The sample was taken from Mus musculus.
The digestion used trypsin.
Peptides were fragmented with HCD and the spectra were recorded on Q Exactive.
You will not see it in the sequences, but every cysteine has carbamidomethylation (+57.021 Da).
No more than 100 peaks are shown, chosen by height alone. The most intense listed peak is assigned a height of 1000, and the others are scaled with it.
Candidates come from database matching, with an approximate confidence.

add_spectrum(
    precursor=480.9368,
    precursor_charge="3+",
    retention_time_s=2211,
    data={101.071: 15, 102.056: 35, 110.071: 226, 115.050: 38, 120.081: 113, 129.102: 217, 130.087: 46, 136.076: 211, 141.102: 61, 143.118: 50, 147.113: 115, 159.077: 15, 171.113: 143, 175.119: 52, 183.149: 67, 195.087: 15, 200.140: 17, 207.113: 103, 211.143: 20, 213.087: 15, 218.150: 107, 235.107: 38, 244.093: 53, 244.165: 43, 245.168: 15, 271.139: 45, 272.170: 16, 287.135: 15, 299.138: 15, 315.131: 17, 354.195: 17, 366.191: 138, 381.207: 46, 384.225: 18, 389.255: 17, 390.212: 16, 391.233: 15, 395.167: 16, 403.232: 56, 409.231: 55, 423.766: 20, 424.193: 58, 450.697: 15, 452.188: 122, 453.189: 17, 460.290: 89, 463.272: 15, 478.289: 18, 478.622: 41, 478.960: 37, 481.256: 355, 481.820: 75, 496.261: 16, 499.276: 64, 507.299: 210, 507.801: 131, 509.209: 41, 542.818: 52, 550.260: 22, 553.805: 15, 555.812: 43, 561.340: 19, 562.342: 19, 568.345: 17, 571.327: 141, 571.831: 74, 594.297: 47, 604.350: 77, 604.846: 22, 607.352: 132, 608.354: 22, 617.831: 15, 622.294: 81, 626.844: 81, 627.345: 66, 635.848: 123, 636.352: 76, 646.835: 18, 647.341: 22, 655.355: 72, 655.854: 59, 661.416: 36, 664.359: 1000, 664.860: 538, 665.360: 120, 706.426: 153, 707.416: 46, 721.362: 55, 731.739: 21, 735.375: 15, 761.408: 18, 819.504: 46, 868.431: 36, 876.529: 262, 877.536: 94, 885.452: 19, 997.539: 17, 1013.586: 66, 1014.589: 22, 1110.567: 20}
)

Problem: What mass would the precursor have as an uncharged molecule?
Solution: A neutral mass of 1439.789 Da follows from (m/z − 1.00728) × 3.

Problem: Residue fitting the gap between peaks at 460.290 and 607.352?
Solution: Between the peaks lies a gap of 147.062, matching phenylalanine (F), for which the residue mass is 147.068.

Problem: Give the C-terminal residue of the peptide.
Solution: K = lysine.

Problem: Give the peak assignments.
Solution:
102.06	immonium E
110.07	immonium H
120.08	immonium F
129.10	y1-H2O
130.09	y1-NH3
143.12	a2
147.11	y1
171.11	b2
195.09	int(HG)
200.14	y2-H2O
218.15	y2
244.09	int(GEG)
315.13	int(GEGA)
390.21	int(FK[GG])
395.17	int(EGAH)
460.29	y3
507.30	y8++
507.80	y8++ iso1
542.82	y9++
571.33	y10++
571.83	y10++ iso1
594.30	a7
607.35	y4
608.35	y4 iso1
622.29	b7
626.84	y11-H2O++
627.35	y11-H2O++ iso1
635.85	y11++
636.35	y11++ iso1
655.36	y12-H2O++
655.85	y12-H2O++ iso1
664.36	y12++
664.86	y12++ iso1
665.36	y12++ iso2
706.43	y5
735.38	b8
819.50	y6
876.53	y7
877.54	y7 iso1
1013.59	y8
1014.59	y8 iso1

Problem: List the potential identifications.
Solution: IGEGAHGIVFK[GG]AK (confidence 99%)

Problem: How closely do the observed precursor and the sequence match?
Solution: That is an error of +0.1 ppm, since the calculated m/z is 480.9368.

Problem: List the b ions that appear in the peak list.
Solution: b2, b7 and b8.

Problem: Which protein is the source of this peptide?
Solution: Cyclin-dependent kinase 20 (Cdk20, Q9JHU3), residues 10 to 22.

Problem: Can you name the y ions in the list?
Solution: y1, y2, y3, y4, y5, y6, y7, y8, y9, y10, y11 and y12.